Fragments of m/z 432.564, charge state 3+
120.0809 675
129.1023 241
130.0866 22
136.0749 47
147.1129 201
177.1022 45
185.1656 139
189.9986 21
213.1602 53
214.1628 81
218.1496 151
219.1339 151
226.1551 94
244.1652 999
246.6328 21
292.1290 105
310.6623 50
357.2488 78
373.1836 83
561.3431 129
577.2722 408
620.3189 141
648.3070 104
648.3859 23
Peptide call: SREFGASGFIPK (0.99)
Modifications: none; Calculated mass: 1294.6670 Da; Matched intensity: 81%; Bonds covered: 7 of 11; Source protein: DNA-binding response regulator (PP_1635, Q88MD8); Residues: 97-108; Protein's organism: Pseudomonas putida; Precursor neutral mass: 1294.670 Da
Fragment assignments: {"244.1652": "y2", "120.0809": "imm F", "577.2722": "b5", "129.1023": "y1-H2O", "147.1129": "y1", "620.3189": "a6", "561.3431": "y5", "292.1290": "internal-SGF", "648.3070": "b6", "226.1551": "y2-H2O", "373.1836": "b3", "357.2488": "y3", "130.0866": "y1-NH3"}

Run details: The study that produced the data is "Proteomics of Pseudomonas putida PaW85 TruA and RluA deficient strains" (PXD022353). Material from Pseudomonas putida KT2440 was analysed. Experimental condition: strain: PaW85 (KT2440 isogenic); material: whole cells; genotype: truA deletion; medium: M9 glucose + casamino acids; time: mid-log phase. Digestion enzyme: trypsin. MS/MS acquired on LTQ Orbitrap XL.